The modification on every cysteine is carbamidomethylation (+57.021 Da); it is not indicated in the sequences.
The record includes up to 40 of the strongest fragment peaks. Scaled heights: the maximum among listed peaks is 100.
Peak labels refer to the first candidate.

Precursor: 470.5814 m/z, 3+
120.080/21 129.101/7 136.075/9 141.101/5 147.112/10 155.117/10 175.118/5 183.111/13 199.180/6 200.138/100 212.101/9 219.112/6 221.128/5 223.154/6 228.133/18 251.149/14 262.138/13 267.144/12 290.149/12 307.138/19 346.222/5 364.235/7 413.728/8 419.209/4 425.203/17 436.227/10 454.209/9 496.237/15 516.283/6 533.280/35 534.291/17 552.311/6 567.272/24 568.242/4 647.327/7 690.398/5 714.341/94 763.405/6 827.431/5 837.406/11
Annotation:
immonium F: 120.080
y1: 175.118
a2: 223.154
b2: 251.149
y4^2+: 267.144
b3-H2O: 346.222
b3: 364.235
y3: 436.227
y4: 533.280
b5: 552.311
y5: 647.327
b7: 763.405
Peptide candidates:
1. HLLSTPNNPFNR (99%)
Calculated mass: 1408.7211 Da | Precursor mass error: +0.9 ppm | Backbone bonds with an ion: 7 of 11 | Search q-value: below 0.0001 | Organism: Caenorhabditis elegans | Precursor neutral mass: 1408.722 Da | Order not shown by the fragments: H1-L2, S4-T5, P6-N7, F10-N11

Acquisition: In terms of species, the sample is from Caenorhabditis elegans. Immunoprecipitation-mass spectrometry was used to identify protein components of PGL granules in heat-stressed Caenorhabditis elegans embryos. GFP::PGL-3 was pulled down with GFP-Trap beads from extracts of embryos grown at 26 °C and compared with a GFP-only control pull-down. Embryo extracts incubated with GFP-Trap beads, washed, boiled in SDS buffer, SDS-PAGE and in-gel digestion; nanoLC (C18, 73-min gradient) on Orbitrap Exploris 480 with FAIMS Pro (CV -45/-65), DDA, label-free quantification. Sample details: material: embryos; treatment: heat stress (26 °C); extract: GFP-Trap immunoprecipitation. Protease used: trypsin. Instrument: Orbitrap Exploris 480, HCD.